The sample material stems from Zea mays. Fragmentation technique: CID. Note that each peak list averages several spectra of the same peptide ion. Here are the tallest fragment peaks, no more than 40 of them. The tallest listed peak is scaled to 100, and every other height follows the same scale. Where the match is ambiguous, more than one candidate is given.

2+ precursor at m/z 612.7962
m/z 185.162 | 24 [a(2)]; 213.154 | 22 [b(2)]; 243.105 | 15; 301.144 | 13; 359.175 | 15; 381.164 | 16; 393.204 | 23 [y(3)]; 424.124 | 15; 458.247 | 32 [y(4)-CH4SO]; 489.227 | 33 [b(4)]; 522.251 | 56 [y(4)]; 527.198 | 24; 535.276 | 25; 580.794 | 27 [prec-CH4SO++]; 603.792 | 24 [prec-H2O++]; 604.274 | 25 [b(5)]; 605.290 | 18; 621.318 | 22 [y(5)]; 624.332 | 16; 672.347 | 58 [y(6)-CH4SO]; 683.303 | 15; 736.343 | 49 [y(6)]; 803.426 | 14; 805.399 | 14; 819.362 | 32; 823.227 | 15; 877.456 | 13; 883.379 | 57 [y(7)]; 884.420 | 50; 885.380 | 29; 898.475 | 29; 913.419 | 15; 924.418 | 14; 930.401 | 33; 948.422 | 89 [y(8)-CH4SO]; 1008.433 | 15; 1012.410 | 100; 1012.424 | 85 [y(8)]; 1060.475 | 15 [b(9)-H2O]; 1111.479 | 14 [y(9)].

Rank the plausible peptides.
LVEM(ox)DVEM(ox)VK (confident)